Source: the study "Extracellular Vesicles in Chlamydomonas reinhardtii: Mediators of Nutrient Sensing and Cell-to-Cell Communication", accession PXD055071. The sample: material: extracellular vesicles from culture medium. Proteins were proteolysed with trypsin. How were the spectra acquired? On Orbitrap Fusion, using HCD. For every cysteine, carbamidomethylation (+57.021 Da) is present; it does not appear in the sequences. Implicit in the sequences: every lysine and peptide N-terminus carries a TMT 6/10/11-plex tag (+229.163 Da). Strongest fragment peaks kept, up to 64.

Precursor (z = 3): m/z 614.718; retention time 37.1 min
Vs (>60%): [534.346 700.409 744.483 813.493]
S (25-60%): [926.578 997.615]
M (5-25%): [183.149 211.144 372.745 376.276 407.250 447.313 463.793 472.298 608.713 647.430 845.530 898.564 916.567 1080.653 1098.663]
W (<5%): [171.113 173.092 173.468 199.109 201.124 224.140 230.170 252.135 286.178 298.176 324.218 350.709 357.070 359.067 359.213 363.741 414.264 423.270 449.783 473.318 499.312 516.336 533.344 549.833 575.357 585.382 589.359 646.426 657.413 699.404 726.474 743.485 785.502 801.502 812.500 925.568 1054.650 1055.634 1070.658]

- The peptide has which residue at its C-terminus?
  Lysine (K)

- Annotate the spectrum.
  int TP-CO (171.113); int AT (173.092); int PI-CO (183.149); int TP (199.109); int IS (201.124); int PI (211.144); intact tag (230.170); int LAT (286.178); int PIS (298.176); y4(2+) (324.218); b1 (359.213); y5-H2O(2+) (363.741); y5(2+) (372.745); y1 (376.276); y6-H2O(2+) (414.264); y6(2+) (423.270); y2 (447.313); y7-H2O(2+) (449.783); b2 (472.298); y3-H2O (516.336); y3 (534.346); b3 (585.382); precursor-H2O(3+) (608.713); y4 (647.430); b4 (700.409); y5-H2O (726.474); y5 (744.483); a5 (785.502); b5 (813.493); y6 (845.530); y7-H2O (898.564); y7 (916.567); b6 (926.578); b7 (997.615); b8-H2O (1080.653); b8 (1098.663)

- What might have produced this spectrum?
  EILDLLATPISAK, probability 0.99

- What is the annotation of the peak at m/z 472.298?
  The peak at m/z 472.298 belongs to b2, i.e. the first 2 residues (EI), charge 1+.

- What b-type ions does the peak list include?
  b1, b2, b3, b4, b5, b6, b7 and b8.